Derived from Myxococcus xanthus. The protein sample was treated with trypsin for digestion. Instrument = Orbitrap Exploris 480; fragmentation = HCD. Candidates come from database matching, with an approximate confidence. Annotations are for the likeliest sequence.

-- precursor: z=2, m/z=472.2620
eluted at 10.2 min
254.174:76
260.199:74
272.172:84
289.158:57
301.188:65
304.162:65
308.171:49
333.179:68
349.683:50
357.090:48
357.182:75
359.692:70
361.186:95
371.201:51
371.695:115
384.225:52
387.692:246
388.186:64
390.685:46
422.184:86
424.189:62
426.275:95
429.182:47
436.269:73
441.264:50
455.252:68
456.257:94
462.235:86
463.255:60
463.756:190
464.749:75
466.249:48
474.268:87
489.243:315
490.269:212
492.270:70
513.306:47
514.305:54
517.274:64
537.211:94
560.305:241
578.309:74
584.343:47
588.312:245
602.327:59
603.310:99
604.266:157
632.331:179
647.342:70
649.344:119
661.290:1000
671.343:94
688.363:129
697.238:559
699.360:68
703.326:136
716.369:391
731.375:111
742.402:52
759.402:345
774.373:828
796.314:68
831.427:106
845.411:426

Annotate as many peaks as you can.
333.179 [y(3) +DAK], 560.305 [y(6) +AGV], 688.363 [y(7) +Q], 759.402 [y(8) +A], 384.225 [b(4)], 671.343 [y(7)-NH3], 371.201 [y(8)-H2O++], 463.255 [precursor-H2O++], 463.756 [precursor-NH3++]

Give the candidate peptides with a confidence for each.
ALAQAGVDAK (confidence 0.98)
Apparently also in the isolation window: FVC(+57.02)DSC(+57.02)R [z=2] - 422.184 [y(3)], 537.211 [y(4)], 697.238 [y(5)], 796.314 [y(6)]